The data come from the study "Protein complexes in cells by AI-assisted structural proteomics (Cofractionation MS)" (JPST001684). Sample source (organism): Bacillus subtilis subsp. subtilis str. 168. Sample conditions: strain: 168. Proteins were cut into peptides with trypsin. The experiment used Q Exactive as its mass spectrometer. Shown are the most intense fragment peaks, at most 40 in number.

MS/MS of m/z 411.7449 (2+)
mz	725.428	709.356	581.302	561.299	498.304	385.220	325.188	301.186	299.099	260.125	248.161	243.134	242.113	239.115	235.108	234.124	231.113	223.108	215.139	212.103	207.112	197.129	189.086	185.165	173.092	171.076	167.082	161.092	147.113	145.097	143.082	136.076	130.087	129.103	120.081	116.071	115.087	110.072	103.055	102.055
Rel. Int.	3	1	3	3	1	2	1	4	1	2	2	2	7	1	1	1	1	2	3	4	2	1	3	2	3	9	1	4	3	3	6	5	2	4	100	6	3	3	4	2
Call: PNLIHTK
P(correct): 0.90
Share of listed intensity explained: 12% | Backbone bonds with an ion: 6 of 6 | Taxon: Bacillus subtilis | Peptide ends: one end was not made by the enzyme
Fragment assignments:
ion	m/z
y1-H2O	129.103
b2	212.103
H immonium	110.072
y6	725.428
y1	147.113
y1-NH3	130.087
y2	248.161
y3	385.220
y4	498.304
b3	325.188